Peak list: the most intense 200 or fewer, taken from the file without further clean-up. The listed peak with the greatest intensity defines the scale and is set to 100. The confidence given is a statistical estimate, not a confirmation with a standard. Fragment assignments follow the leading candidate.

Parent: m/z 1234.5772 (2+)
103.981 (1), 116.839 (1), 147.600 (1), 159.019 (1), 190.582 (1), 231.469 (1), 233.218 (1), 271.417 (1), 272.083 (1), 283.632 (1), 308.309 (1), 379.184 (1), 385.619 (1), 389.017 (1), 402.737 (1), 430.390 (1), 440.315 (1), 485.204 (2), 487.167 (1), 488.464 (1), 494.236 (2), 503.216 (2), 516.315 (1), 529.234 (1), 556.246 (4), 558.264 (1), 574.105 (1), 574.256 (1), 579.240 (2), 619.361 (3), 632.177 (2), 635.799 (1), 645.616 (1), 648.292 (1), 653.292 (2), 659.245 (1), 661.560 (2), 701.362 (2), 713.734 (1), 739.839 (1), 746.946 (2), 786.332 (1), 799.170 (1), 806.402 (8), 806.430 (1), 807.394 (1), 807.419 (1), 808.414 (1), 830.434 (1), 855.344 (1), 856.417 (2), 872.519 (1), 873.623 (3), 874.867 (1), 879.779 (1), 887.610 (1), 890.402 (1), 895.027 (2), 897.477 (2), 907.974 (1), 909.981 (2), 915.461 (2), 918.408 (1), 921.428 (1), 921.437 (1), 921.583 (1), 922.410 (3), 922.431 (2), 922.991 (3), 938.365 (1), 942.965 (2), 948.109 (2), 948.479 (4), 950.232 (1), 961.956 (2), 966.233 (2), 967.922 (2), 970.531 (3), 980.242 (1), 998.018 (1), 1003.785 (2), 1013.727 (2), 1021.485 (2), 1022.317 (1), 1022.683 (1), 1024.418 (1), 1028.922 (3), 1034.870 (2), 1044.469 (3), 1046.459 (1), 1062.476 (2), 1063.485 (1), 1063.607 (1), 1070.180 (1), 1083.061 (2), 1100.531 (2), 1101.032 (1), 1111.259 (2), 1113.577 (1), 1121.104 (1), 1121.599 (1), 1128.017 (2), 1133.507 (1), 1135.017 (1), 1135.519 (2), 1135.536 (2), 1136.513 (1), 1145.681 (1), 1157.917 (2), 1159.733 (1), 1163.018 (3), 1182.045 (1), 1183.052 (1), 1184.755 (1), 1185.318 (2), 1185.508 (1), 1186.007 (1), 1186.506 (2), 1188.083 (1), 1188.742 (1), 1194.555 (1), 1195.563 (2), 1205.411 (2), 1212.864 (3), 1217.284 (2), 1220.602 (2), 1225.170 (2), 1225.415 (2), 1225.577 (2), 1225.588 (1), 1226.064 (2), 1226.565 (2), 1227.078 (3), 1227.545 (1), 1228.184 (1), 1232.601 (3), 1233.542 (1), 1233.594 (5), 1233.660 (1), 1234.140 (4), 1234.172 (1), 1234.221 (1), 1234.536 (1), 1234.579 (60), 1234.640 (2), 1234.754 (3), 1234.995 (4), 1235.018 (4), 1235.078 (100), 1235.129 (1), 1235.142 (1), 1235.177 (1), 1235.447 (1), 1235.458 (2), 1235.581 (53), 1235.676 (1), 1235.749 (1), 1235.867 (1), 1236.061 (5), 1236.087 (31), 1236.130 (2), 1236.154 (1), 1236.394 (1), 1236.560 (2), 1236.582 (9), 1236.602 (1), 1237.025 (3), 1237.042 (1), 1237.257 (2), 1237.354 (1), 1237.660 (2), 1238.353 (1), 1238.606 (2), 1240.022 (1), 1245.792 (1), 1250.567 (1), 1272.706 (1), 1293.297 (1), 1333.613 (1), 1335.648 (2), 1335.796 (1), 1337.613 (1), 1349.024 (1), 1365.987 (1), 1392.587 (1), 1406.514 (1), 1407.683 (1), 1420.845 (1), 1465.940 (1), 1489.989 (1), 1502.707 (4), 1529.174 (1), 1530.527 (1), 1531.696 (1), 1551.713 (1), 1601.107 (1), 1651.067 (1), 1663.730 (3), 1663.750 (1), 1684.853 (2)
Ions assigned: 806.402 -> y7 | 921.428 -> y8 | 1135.536 -> y10 | 1335.648 -> y12 | 503.216 -> b5 | 574.256 -> b6 | 786.332 -> b8 | 1062.476 -> b10 | 1133.507 -> b11 | 1333.613 -> b13 | 1100.531 -> b21(2+) | 1182.045 -> b22(2+) | 1502.707 -> y14-NH3 | 485.204 -> b5-H2O | 556.246 -> b6-H2O | 653.292 -> b7-H2O | 1044.469 -> b10-H2O | 1225.577 -> precursor-H2O(2+) | 1226.064 -> precursor-NH3(2+) | 1234.579 -> precursor(2+) | 701.362 -> internal-PKSPQY | 1063.485 -> b10 13C | 1101.032 -> b21(2+) 13C | 1226.565 -> precursor-NH3(2+) 13C
Shortlist:
#1 NTGTEAPDYLATVDVDPKSPQYS	very likely
PTMs: none | Formula: C107H162N26O41 | Monoisotopic mass: 2467.1391 Da | Precursor error: +0.3 ppm | Matched intensity: 20% | Backbone bonds with an ion: 10 of 22 | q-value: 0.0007

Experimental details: This sample is of Mus musculus origin. Sample details: material: liver; extract: endogenous peptide extract. There was no protease digestion in this experiment. Spectra from timsTOF HT.